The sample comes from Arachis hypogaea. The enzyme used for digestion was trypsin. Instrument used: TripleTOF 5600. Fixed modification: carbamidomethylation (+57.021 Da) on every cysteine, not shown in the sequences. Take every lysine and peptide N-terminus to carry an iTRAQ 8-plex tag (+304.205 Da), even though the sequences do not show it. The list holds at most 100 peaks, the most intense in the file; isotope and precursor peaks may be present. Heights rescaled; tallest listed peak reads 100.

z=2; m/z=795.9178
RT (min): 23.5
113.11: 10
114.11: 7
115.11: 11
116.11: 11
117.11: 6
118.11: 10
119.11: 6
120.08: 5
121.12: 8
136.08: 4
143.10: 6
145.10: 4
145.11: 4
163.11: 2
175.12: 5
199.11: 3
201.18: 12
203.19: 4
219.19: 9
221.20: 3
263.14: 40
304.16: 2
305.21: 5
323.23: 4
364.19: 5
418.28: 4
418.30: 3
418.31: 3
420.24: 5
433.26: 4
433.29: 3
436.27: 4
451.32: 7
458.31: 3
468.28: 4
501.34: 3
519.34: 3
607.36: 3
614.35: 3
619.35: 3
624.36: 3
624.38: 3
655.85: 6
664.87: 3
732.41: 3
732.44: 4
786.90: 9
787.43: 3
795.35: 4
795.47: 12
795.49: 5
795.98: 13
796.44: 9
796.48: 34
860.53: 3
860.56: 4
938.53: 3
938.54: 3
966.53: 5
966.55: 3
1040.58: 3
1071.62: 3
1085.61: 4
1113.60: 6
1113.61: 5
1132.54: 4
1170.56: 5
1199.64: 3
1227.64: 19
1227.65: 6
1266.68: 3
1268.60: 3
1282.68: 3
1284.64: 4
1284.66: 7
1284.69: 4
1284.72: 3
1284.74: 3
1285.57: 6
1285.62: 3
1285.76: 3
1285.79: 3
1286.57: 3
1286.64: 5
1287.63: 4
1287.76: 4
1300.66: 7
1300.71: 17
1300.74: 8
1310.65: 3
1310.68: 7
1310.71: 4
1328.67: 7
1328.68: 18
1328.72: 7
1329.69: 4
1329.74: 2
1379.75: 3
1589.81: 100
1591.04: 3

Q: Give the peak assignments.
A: 263.14 [y2], 1328.68 [b9], 1300.71 [a9], 115.11 [reporter], 116.11 [reporter], 113.11 [reporter], 118.11 [reporter], 786.90 [precursor-H2O(2+)], 121.12 [reporter], 114.11 [reporter], 1310.68 [b9-H2O], 117.11 [reporter], 1227.65 [b8], 119.11 [reporter], 655.85 [b9-H2O(2+)], 1113.60 [b7], 966.53 [b6], 305.21 [tag ion], 364.19 [y3], 136.08 [imm Y], 468.28 [b1], 1329.69 [b9 isotope], 1085.61 [a7], 938.54 [a6], 624.38 [b2], 607.36 [b2-NH3]

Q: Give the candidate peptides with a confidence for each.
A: YRPSSAFNTPF
Conf.: very high
Other candidates: none